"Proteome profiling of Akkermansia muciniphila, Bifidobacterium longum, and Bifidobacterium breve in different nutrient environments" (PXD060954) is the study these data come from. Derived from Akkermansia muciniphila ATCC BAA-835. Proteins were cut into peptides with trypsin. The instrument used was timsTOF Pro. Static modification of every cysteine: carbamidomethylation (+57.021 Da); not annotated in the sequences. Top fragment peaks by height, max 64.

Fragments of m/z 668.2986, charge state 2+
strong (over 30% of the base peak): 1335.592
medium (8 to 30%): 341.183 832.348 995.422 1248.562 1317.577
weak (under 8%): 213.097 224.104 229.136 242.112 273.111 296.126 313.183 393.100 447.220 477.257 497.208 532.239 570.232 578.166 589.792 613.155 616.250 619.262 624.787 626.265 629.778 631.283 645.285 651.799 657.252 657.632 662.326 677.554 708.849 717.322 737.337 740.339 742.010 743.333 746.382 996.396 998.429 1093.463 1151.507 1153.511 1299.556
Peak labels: 532.239 [y4]; 717.322 [y6 +AN]; 832.348 [y7 +D]; 995.422 [y8 +Y]; 1151.507 [y10 +GV]; 1248.562 [y11 +P]; 624.787 [y11^2]; 242.112 [b3 +SPG]; 341.183 [b4 +V]; 619.262 [b6 +YD]; 224.104 [b3-H2O]; 1335.592 [parent]
Leading candidate: SPGVYDANQNDR, firm, 99%
PTMs: none
Chemical formula: C54H82N18O22
Calculated mass: 1334.5851 Da
Cleavages seen: 7 of 11
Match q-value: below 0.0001
Protein match: Alkyl sulfatase and related hydrolase-like protein (Amuc_2022, B2UP61)
Residues: 43-54
Organism: Akkermansia muciniphila
Precursor neutral mass: 1334.583 Da